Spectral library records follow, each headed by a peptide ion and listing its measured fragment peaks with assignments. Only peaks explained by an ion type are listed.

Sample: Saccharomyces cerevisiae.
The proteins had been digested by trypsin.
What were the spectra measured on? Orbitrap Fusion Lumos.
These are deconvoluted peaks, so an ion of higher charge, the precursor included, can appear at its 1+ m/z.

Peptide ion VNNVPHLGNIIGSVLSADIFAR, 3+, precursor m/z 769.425
mass_to_charge 1315.717 | relInt 3.5 | ann b13+
mass_to_charge 1297.706 | relInt 20.0 | ann b13-H2O+
mass_to_charge 1248.703 | relInt 6.5 | ann y12+
mass_to_charge 1228.687 | relInt 34.3 | ann b12+
mass_to_charge 1171.660 | relInt 6.3 | ann b11+
mass_to_charge 1135.612 | relInt 71.5 | ann y11+
mass_to_charge 1117.608 | relInt 4.5 | ann y11-H2O+
mass_to_charge 1078.593 | relInt 7.4 | ann y10+
mass_to_charge 1058.576 | relInt 54.1 | ann b10+
mass_to_charge 1030.578 | relInt 15.8 | ann a10+
mass_to_charge 945.491 | relInt 22.3 | ann b9+
mass_to_charge 892.490 | relInt 100.0 | ann y8+
mass_to_charge 779.406 | relInt 82.3 | ann y7+
mass_to_charge 774.427 | relInt 5.6 | ann b7+
mass_to_charge 692.374 | relInt 16.9 | ann y6+
mass_to_charge 658.363 | relInt 4.8 | ann b13++
mass_to_charge 632.354 | relInt 7.5 | ann int. PHLGNI
mass_to_charge 621.336 | relInt 15.7 | ann y5+
mass_to_charge 506.310 | relInt 20.8 | ann y4+
mass_to_charge 473.248 | relInt 3.7 | ann b9++
mass_to_charge 427.232 | relInt 3.6 | ann b4+
mass_to_charge 393.226 | relInt 5.3 | ann y3+
mass_to_charge 328.162 | relInt 10.6 | ann b3+
mass_to_charge 235.120 | relInt 3.0 | ann int. PH
mass_to_charge 214.119 | relInt 9.6 | ann b2+
mass_to_charge 201.124 | relInt 3.6 | ann int. LS
mass_to_charge 197.092 | relInt 3.1 | ann b2-NH3+
mass_to_charge 187.107 | relInt 3.4 | ann int. SV
Reliability: 99%